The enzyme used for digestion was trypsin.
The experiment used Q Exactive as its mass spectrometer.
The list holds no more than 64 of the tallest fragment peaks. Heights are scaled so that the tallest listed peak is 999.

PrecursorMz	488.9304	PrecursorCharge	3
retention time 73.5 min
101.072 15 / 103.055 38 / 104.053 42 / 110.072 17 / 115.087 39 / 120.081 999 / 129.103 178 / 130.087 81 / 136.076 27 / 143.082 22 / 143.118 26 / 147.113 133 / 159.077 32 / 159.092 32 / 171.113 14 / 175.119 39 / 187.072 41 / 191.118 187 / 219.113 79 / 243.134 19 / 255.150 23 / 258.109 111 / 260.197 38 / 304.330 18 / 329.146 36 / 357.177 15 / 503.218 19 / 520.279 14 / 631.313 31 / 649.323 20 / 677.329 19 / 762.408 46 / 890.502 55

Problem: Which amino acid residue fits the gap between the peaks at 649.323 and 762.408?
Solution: Difference 113.085, in line with leucine or isoleucine (L/I) (residue mass 113.084).

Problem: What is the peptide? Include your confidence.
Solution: FAADAVKLEEMIK
Estimated confidence: near certain, 99%

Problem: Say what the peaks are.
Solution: {"Imm-F": 120.081, "a2": 191.118, "y1-18": 129.103, "y1": 147.113, "internal-AAD": 258.109, "y1-17": 130.087, "b2": 219.113, "y7": 890.502, "y6": 762.408, "Imm-M": 104.053, "internal-AD": 187.072, "internal-AA-28": 115.087, "y2": 260.197, "internal-AADA": 329.146, "internal-AD-28": 159.077, "y5-18": 631.313, "internal-AV-28": 143.118, "internal-AA": 143.082, "y5": 649.323, "internal-LE": 243.134, "internal-LEEM": 503.218, "internal-ADAV": 357.177, "y4": 520.279, "internal-AV": 171.113}

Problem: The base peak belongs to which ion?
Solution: The peak at m/z 120.081 comes from Imm-F, that is, the immonium ion of phenylalanine.

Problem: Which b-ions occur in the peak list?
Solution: b2.